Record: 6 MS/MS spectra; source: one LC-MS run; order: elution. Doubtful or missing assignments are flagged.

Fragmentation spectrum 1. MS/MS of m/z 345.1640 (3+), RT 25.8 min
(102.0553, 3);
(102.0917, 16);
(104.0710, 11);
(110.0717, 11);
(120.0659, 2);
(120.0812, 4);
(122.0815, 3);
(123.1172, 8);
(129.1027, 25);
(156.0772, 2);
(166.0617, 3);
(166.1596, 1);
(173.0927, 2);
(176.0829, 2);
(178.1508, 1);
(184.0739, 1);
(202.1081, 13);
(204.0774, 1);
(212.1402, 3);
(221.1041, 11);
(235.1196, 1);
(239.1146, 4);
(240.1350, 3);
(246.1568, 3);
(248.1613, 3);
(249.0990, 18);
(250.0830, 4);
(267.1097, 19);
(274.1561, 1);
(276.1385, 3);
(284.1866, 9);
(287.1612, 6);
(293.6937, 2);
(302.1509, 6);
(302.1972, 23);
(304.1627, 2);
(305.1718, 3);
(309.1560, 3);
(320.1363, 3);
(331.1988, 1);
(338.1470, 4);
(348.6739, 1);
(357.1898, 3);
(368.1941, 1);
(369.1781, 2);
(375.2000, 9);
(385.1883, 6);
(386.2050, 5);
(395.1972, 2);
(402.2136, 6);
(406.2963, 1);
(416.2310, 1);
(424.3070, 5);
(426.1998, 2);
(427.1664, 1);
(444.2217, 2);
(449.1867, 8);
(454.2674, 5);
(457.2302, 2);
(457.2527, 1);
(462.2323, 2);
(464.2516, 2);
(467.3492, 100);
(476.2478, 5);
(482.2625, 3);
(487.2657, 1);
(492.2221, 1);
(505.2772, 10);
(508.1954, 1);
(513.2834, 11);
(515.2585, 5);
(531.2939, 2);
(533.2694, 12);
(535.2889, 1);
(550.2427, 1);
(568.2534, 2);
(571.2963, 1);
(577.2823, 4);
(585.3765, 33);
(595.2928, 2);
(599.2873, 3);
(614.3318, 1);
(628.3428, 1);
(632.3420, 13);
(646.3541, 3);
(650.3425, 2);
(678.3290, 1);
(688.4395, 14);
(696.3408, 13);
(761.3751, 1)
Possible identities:
1) AEHPGFM(+15.99)KT 0.90
Chemical formula: C45H68N12O14S; Observed mass: 1032.470 Da; Stretches of unproven order: A1-H3
Fragment annotation: y6 = 696.3408 | y6-CH4SO = 632.3420 | imm H = 110.0717 | b3 = 338.1470 | imm F = 120.0812 | y1-H2O = 102.0553 | b3-H2O = 320.1363 | y2 = 248.1613 | y5 = 599.2873 | y1 = 120.0659 | y3 = 395.1972 | a2 = 173.0927 | b5 = 492.2221 | y3-CH4SO = 331.1988 | y6^2+ = 348.6739 | y5-CH4SO = 535.2889 | y6-H2O = 678.3290

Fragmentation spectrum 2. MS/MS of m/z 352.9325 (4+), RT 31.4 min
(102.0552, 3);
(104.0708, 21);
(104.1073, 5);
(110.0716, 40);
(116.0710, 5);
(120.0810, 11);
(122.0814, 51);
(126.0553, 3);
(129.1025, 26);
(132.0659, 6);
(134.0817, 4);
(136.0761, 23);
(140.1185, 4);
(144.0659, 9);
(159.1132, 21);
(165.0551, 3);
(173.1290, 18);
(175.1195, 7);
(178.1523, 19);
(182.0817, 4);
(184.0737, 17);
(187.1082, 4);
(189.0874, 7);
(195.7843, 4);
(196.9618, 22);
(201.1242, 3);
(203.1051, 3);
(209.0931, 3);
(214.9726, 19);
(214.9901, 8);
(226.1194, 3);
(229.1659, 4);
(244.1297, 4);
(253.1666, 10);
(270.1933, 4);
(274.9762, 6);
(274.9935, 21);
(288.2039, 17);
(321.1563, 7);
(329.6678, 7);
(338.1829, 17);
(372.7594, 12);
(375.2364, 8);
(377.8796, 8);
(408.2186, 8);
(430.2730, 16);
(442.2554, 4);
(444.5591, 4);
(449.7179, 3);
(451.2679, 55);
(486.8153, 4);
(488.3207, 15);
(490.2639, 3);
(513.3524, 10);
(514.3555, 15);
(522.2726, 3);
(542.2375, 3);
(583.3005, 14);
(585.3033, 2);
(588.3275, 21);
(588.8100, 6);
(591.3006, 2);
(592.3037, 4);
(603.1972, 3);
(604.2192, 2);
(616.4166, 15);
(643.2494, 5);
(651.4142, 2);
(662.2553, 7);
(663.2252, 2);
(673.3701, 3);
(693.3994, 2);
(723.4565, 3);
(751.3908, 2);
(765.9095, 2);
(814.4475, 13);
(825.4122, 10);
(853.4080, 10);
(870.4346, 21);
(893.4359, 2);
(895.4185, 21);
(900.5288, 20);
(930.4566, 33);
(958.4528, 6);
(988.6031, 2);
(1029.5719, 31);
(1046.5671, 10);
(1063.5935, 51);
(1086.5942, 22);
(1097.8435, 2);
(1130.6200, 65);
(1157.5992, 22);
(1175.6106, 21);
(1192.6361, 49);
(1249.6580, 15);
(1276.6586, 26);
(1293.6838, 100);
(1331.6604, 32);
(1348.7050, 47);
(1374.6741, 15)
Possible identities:
1) DTERRYHLRY 0.99
Chemical formula: C61H93N21O18; Observed mass: 1407.701 Da; Stretches of unproven order: none
Fragment annotation: y9 = 1293.6838 | y3 = 451.2679 | y7 = 1063.5935 | y8 = 1192.6361 | imm H = 110.0716 | a7 = 930.4566 | y9-NH3 = 1276.6586 | imm Y = 136.0761 | y8-NH3 = 1175.6106 | y4 = 588.3275 | y2 = 338.1829 | y7-NH3 = 1046.5671 | a2 = 189.0874 | b5^2+ = 329.6678 | y2-NH3 = 321.1563 | b7 = 958.4528 | int ERR = 442.2554 | y1 = 182.0817 | imm E = 102.0552 | y5 = 751.3908

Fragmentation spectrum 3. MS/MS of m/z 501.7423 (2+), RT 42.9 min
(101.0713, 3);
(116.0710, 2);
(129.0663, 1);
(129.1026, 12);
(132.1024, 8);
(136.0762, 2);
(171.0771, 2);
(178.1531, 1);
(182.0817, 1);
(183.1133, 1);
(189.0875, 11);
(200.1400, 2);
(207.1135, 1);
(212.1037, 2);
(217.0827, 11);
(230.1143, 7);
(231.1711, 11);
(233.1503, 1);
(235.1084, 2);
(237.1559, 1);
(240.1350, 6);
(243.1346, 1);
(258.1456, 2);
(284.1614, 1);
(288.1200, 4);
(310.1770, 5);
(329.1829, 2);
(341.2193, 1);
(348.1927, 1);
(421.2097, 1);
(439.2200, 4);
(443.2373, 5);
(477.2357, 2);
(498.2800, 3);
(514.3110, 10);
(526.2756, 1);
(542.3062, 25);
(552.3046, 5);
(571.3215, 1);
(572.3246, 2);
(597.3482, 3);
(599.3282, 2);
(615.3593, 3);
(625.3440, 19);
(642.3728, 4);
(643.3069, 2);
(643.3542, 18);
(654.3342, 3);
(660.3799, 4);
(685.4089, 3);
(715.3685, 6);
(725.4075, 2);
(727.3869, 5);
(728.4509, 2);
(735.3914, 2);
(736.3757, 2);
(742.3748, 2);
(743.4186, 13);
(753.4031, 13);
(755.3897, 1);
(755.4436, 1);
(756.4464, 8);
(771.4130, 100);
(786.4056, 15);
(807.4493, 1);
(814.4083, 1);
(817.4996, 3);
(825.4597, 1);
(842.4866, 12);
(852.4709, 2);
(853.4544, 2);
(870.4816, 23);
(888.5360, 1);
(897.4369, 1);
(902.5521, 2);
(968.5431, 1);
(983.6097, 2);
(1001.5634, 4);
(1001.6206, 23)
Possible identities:
1) SEAYIEKY 0.80
2) DTAYIEYK 0.10
Observed mass: 1001.470 Da
Fragment annotation for the first candidate: y6 = 786.4056 | b2 = 217.0827 | a2 = 189.0875 | y5 = 715.3685 | y2 = 310.1770 | y4 = 552.3046 | b3 = 288.1200 | y3 = 439.2200 | imm Y = 136.0762 | y3-H2O = 421.2097 | y1 = 182.0817 | y7-H2O = 897.4369

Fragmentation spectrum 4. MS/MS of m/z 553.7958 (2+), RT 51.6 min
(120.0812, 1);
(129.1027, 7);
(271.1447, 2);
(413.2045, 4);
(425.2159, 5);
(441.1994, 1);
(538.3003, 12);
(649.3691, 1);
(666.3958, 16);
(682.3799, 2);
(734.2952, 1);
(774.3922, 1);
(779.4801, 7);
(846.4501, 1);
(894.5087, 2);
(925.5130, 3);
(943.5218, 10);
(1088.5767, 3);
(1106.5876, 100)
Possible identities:
1) (-17.03)-QTDIKLSRY 0.99
Chemical formula: C49H79N13O16; Observed mass: 1105.577 Da; Stretches of unproven order: Q1-T2, S7-R8
Fragment annotation: prec = 1106.5876 | y5 = 666.3958 | y4 = 538.3003 | y6 = 779.4801 | y3 = 425.2159 | a4 = 413.2045 | b8 = 925.5130 | b6 = 682.3799 | y7 = 894.5087 | y5-NH3 = 649.3691 | b4 = 441.1994

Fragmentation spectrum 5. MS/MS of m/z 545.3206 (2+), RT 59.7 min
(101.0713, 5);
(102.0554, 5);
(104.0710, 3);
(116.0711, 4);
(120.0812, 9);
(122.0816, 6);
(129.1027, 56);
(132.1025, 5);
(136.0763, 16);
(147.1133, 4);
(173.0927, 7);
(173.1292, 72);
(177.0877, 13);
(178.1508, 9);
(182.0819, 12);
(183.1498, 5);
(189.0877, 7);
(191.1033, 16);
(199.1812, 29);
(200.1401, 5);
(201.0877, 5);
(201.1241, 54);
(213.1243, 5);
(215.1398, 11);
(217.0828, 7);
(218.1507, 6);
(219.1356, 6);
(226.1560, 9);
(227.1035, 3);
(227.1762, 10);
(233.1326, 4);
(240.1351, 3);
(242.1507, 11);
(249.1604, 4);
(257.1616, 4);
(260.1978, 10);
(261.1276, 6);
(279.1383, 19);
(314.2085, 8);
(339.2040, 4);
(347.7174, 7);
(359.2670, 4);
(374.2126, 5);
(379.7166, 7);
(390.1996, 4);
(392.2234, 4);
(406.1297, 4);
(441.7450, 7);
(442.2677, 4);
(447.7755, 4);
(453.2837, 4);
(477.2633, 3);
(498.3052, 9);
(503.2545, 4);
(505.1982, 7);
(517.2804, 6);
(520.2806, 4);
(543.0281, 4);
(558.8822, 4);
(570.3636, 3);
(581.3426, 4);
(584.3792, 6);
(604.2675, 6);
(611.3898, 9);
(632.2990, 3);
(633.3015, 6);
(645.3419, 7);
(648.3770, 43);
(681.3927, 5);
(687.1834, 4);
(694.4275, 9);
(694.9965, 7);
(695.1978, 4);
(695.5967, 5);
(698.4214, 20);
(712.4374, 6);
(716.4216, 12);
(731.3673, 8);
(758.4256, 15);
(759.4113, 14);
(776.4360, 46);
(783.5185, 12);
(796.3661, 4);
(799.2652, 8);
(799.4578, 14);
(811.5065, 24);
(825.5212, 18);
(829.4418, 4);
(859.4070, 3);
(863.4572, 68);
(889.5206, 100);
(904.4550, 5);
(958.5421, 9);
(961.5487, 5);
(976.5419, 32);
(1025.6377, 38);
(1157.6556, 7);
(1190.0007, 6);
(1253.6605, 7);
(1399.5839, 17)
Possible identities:
1) SLLQKQIM(+15.99)L 0.99
Chemical formula: C48H88N12O14S; Observed mass: 1088.627 Da; Stretches of unproven order: S1-L2
Fragment annotation: y7 = 889.5206 | a2 = 173.1292 | b2 = 201.1241 | y6 = 776.4360 | y5 = 648.3770 | b7 = 811.5065 | b6 = 698.4214 | y2 = 279.1383 | y7-CH4SO = 825.5212 | y6-NH3 = 759.4113 | y2-CH4SO = 215.1398 | int LQKQ = 498.3052 | b8 = 958.5421 | b3 = 314.2085 | y2-H2O = 261.1276 | y6-CH4SO = 712.4374 | int KQIM(+15.99) = 517.2804 | y5-CH4SO = 584.3792 | imm Q = 101.0713 | b6-NH3 = 681.3927 | y3-H2O = 374.2126 | y1 = 132.1025 | y4 = 520.2806 | y3 = 392.2234 | y4-NH3 = 503.2545 | b4 = 442.2677 | b5 = 570.3636

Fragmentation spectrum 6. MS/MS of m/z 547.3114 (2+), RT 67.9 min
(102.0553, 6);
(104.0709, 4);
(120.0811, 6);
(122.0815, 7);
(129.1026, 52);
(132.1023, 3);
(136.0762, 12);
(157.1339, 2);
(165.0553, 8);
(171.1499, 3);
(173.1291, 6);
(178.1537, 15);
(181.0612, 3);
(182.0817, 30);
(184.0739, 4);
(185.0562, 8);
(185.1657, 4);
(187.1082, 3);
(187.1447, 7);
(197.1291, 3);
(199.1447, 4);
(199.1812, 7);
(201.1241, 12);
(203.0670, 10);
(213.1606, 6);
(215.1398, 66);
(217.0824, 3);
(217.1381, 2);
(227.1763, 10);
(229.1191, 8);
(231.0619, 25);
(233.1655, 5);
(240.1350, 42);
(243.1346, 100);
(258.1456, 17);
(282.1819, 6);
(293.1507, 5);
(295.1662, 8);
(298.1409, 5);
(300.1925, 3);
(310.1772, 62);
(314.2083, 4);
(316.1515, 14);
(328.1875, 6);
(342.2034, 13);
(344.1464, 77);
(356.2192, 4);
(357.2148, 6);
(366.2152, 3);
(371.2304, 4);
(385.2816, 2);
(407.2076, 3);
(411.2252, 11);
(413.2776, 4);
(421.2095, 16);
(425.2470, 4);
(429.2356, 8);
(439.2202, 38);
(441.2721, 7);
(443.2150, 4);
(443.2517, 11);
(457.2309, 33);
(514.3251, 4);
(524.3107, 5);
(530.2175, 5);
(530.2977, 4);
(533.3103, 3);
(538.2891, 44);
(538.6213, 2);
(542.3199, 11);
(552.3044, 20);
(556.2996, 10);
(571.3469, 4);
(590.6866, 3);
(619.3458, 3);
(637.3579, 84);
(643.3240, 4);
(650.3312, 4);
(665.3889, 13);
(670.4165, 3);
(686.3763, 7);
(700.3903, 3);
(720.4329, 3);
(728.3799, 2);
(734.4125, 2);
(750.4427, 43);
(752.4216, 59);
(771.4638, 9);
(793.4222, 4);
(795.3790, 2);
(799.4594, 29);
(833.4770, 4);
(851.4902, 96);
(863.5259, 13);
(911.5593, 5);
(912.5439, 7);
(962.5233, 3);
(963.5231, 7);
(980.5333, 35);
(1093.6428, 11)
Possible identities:
1) LEVSLLEKY 0.99
Chemical formula: C51H84N10O16; Observed mass: 1092.608 Da; Stretches of unproven order: none
Fragment annotation: b2 = 243.1346 | y7 = 851.4902 | a2 = 215.1398 | y2 = 310.1772 | y6 = 752.4216 | int EK-H2O = 240.1350 | y3 = 439.2202 | y8 = 980.5333 | y1 = 182.0817 | y4 = 552.3044 | int EK = 258.1456 | y3-H2O = 421.2095 | int EVS = 316.1515 | y5 = 665.3889 | b3 = 342.2034 | imm Y = 136.0762 | int SL = 201.1241 | b5 = 542.3199 | int SLLE = 443.2517 | b4-H2O = 411.2252 | int LL = 227.1763 | b4 = 429.2356 | int EV = 229.1191 | b8 = 912.5439 | int LL-CO = 199.1812 | int SL-CO = 173.1291 | imm E = 102.0553 | int VSL-H2O = 282.1819 | b5-H2O = 524.3107 | y2-NH3 = 293.1507 | int EVS-H2O = 298.1409 | int VSLL = 413.2776 | y7-H2O = 833.4770 | a5 = 514.3251 | a3 = 314.2083 | int LEK = 371.2304 | int LLE = 356.2192 | int VSL = 300.1925 | int VS = 187.1082 | y8-H2O = 962.5233 | y6-H2O = 734.4125
Likely interfering peptide: DDLLVVEKY, 2+, precursor 547.29. Ions: b2 = 231.0619 | b3 = 344.1464 | b4 = 457.2309 | y4 = 538.2891 | b5 = 556.2996 | y5 = 637.3579 | y6 = 750.4427 | y7 = 863.5259

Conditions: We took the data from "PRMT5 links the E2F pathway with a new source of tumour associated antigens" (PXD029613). Sampled organism(s): Homo sapiens. HLA class I complexes immunoprecipitated with W6/32 antibody, eluted with acetic acid, peptides separated on ProSwift RP-1S into two pooled fractions (even/odd), label-free, Orbitrap Fusion Lumos. Recorded for this sample: strain: HCT116; material: colon cancer cells. The peptides were measured without protease digestion. Acquired on Orbitrap Fusion Lumos.